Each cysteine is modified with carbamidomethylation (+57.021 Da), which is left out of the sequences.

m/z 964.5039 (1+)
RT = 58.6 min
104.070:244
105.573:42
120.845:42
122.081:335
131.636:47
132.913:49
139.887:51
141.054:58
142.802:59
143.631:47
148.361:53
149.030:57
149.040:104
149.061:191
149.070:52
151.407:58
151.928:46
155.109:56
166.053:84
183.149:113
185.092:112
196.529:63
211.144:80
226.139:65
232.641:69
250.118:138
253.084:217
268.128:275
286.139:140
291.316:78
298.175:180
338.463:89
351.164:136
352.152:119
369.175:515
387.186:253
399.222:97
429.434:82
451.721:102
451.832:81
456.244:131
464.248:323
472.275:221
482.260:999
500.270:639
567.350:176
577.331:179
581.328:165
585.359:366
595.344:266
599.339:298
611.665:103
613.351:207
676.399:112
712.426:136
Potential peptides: {"LPSTTIVSM(ox)": 0.99}
Molecular formula: C41H73N9O15S
Mass error: +2.0 ppm
Share of listed intensity explained: 52%
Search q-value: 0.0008
Residues whose order the peaks leave open: L1-P2
Assigned peaks: 166.05 y1, 253.08 y2, 352.15 y3, 211.14 b2, 298.18 b3, 399.22 b4, 500.27 b5, 613.35 b6, 712.43 b7, 482.26 b5-H2O, 595.34 b6-H2O, 183.15 a2, 472.28 a5, 585.36 a6, 268.13 int PST-H2O, 286.14 int PST, 387.19 int PSTT, 599.34 int PSTTIV

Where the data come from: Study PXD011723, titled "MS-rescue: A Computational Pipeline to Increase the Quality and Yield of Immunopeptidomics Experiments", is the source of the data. Sample: Homo sapiens. Experimental condition: strain: Jurkat; material: cells; health: T-cell acute lymphoblastic leukemia; treatment: lysis with sodium deoxycholate; dose: 0.25% (w/v); extract: HLA class I immunoprecipitation (W6/32); fraction: pooled odd fractions. Enzyme: none (no digestion step). For these measurements the instrument was Orbitrap Fusion Lumos.